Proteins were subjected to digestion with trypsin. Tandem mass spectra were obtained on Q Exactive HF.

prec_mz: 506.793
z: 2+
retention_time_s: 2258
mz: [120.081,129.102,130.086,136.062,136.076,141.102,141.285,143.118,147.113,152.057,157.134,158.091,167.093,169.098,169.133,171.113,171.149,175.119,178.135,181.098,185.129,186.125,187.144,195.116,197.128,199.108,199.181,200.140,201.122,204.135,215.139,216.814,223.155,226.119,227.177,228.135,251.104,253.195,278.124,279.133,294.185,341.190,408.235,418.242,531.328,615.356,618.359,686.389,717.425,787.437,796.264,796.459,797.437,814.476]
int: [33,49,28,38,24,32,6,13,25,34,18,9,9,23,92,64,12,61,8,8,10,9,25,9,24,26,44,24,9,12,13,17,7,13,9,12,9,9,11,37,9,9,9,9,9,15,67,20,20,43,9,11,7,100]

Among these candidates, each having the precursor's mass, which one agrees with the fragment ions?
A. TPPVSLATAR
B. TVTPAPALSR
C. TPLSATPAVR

Result: A, TPPVSLATAR. Totals of matched b and y ions: 7 for A, 2 for B and 3 for C.

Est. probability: 0.99
Interpreted peaks: 158.091 y1-NH3, 171.113 a2, 175.119 y1, 181.098 b2-H2O, 199.108 b2, 418.242 y4, 531.328 y5, 618.359 y6, 717.425 y7, 796.459 y8-H2O, 814.476 y8